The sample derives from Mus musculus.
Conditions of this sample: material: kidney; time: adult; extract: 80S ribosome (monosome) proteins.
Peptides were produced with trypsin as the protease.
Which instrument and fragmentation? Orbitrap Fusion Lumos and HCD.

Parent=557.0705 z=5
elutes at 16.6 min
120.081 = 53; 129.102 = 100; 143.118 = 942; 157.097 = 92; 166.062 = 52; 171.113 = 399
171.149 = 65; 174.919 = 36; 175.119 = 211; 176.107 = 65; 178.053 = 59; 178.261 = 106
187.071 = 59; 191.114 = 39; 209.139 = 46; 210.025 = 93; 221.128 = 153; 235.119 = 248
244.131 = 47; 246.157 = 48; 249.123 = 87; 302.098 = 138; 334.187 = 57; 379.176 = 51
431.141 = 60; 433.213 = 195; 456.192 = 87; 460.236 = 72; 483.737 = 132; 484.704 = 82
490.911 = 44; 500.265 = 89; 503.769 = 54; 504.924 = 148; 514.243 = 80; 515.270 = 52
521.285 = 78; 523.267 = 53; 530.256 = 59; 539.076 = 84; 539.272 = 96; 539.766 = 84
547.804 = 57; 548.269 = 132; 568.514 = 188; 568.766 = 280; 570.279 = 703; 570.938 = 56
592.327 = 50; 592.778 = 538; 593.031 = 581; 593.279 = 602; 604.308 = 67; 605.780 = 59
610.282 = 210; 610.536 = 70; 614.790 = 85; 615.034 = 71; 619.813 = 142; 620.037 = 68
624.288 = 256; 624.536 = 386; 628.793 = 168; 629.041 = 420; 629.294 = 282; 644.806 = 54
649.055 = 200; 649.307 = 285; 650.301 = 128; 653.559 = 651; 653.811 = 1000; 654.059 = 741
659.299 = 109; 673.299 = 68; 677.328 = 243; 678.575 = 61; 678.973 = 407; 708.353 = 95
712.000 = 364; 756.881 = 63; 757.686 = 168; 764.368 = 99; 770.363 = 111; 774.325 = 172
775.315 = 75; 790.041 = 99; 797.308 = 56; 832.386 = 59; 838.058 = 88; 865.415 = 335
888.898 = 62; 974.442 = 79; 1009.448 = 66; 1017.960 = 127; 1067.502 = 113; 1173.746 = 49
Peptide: AVVGSPHVSTASAVREQHGHDESMHR
Estimated confidence: confident
Modifications: none
Precursor mass error: +0.0 ppm
Residues the ladder does not order: A1-V2, G4-S5, T10-A11, S12-H18, S23-H25
Explained peaks: a2 = 143.118 | b2 = 171.113 | y1 = 175.119 | int(VGS) = 244.131 | int(PHV) = 334.187 | int(GSPH) = 379.176 | y7^2+ = 456.192 | y8^2+ = 484.704 | b11^2+ = 503.769 | y4 = 530.256 | y5 = 659.299 | y18^3+ = 678.973 | b21^3+ = 708.353 | y19^3+ = 712.000 | y20^3+ = 757.686 | y6 = 774.325 | y21^3+ = 790.041 | y23^3+ = 838.058 | y17^2+ = 974.442 | y18-NH3^2+ = 1009.448 | y18^2+ = 1017.960 | y19^2+ = 1067.502
Likely co-fragmented peptide: FTTGDAMSKR (2+), giving b2 = 249.123 | y4 = 521.285 | y5 = 592.327 | y7 = 764.368 | y8 = 865.415